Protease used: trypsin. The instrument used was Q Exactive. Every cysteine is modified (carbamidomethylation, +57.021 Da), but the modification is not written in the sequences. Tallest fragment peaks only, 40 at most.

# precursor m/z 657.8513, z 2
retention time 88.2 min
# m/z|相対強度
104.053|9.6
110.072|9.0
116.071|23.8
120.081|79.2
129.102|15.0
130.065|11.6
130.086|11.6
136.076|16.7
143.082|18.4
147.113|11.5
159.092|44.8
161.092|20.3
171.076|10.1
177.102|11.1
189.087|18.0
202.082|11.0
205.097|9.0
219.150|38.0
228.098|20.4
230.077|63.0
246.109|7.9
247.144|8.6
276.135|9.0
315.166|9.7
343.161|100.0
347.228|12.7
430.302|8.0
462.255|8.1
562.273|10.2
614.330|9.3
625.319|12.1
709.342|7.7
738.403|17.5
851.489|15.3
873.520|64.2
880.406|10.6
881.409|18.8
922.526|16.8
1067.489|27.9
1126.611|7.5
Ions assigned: 147.113 y1 | 347.228 y3 | 462.255 y4 | 625.319 y5 | 738.403 y6 | 851.489 y7 | 922.526 y8 | 1126.611 y10 | 614.330 y11++ | 189.087 b2 | 246.109 b3 | 129.102 y1-H2O | 130.086 y1-NH3 | 171.076 b2-H2O | 228.098 b3-H2O | 161.092 a2 | 276.135 int GFA | 120.081 immonium F | 136.076 immonium Y
Call: STGFALIYDSLK [99%]
PTMs: none | Theoretical neutral mass: 1313.6867 Da | Precursor mass error: +1.0 ppm | Explained intensity: 38% | Bond coverage: 10 of 11 | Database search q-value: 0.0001 | Measured neutral mass: 1313.688 Da | Stretches of unproven order: S10-L11